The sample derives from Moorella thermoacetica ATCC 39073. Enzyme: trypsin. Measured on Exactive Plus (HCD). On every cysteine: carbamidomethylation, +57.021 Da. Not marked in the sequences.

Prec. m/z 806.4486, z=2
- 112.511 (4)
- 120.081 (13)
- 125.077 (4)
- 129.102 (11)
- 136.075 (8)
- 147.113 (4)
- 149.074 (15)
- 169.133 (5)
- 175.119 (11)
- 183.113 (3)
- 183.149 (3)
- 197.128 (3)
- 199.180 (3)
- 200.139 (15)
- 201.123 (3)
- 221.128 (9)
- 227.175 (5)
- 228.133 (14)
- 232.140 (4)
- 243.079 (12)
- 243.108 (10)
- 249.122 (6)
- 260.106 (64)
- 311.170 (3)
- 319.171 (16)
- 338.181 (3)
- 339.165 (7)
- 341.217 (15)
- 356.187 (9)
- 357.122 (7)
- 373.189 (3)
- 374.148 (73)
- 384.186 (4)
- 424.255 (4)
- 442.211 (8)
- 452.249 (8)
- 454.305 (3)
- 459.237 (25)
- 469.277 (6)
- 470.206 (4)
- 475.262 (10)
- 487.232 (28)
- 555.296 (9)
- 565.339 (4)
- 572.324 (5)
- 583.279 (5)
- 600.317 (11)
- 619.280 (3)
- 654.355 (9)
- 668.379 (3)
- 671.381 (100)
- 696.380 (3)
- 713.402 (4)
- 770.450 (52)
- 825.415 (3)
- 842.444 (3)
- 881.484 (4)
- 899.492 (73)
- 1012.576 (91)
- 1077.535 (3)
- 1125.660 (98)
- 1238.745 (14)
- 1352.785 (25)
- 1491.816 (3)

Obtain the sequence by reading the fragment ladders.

Neutral precursor mass: 1610.883 Da, from m/z 806.4486 at charge 2+.

With water plus a proton (19.018) as the starting point, the y ladder from the C-terminus reads:
y1 175.119: +156.101 = R
y2 232.140: +57.021 = G
y3 319.171: +87.031 = S
y? 475.262: +156.091 = a gap consistent with R, or G + V
y? 671.381: +196.119 = a gap consistent with P + V
y? 770.450: +99.069 = V
y? 899.492: +129.042 = E
y? 1012.576: +113.084 = L/I
y? 1125.660: +113.084 = L/I
y? 1238.745: +113.085 = L/I
y? 1352.785: +114.040 = N
Going from the last y ion to the whole peptide (MH+): 259.10 = a gap consistent with C(+57.02) + V, or M + Q

Here is the b series, read from the N-terminus and starting from a proton (1.007):
b2 260.106: +259.099 = a gap consistent with C(+57.02) + V, or M + Q
b3 374.148: +114.042 = N
b4 487.232: +113.084 = L/I
b5 600.317: +113.085 = L/I
b6 713.402: +113.085 = L/I
b7 842.444: +129.042 = E

Reading, N- to C-terminus: [259.099 Da]NLLLEV[196.119 Da][156.091 Da]SGR (unresolved stretches are given as masses). Any L could be I.

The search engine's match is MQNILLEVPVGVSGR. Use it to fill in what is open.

MQ accounts for the 259.099 gap (calc. 259.099).
PV accounts for the 196.119 gap (calc. 196.121).
GV accounts for the 156.091 gap (calc. 156.090).
Calculated mass 1610.881 Da; observed 1610.883 Da.

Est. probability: 0.99
Fragment ions: 175.119 is y1; 232.140 is y2; 319.171 is y3; 475.262 is y5; 671.381 is y7; 770.450 is y8; 899.492 is y9; 1012.576 is y10; 1125.660 is y11; 1238.745 is y12; 1352.785 is y13; 260.106 is b2; 374.148 is b3; 487.232 is b4; 600.317 is b5; 713.402 is b6; 842.444 is b7; 654.355 is y7-NH3; 881.484 is y9-H2O; 668.379 is y13-NH3^2; 243.079 is b2-NH3; 357.122 is b3-NH3; 470.206 is b4-NH3; 825.415 is b7-NH3; 459.237 is a4; 572.324 is a5; 169.133 is internal VP-CO; 197.128 is internal VP; 199.180 is internal IL-CO; 200.139 is internal NI-CO; 227.175 is internal IL; 228.133 is internal NI; 243.108 is internal QN; 341.217 is internal NIL; 454.305 is internal NILL; 469.277 is internal QNIL